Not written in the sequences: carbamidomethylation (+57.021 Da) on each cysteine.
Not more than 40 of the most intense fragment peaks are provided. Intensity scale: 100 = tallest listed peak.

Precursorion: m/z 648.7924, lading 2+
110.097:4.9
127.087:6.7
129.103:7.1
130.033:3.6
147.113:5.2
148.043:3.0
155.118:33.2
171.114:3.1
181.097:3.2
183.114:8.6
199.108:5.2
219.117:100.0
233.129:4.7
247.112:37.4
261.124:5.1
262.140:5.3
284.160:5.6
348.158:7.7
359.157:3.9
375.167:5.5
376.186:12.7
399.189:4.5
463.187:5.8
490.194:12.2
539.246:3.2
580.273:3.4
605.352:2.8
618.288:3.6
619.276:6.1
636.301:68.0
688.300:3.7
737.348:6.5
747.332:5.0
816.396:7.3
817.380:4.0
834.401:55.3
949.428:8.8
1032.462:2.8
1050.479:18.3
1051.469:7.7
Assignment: M(ox)VTDPTPYNDK
Probability: 99%
Modified residues: oxidation on M1; Monoisotopic mass: 1295.5704 Da; Share of listed intensity explained: 86%; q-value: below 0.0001; From protein: Isocitrate dehydrogenase [NAD] subunit 2, mitochondrial (FUG_LOCUS187906, A0A2H3FRB4); Protein's organism: Gibberella zeae; Order not shown by the fragments: M1-V2
Labelled peaks: 129.103 y1-H2O | 147.113 y1 | 171.114 internal-PT-CO | 181.097 internal-PT-H2O | 183.114 b2-CH4SO | 199.108 internal-PT | 219.117 a2 | 233.129 internal-PY-CO | 247.112 b2 | 261.124 internal-PY | 262.140 y2 | 284.160 b3-CH4SO | 348.158 b3 | 359.157 y3-NH3 | 375.167 internal-PYN | 376.186 y3 | 399.189 b4-CH4SO | 463.187 b4 | 490.194 internal-PYND | 539.246 y4 | 618.288 y5-H2O | 619.276 y5-NH3 | 636.301 y5 | 688.300 internal-PTPYND | 737.348 y6 | 816.396 y7-H2O | 817.380 y7-NH3 | 834.401 y7 | 949.428 y8 | 1032.462 y9-H2O | 1050.479 y9

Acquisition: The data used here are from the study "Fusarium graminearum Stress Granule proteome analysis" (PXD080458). Species: Fusarium graminearum. Sample details: extract: stress granule-enriched fraction. The peptides result from digestion with trypsin. The peptides were measured on Q Exactive.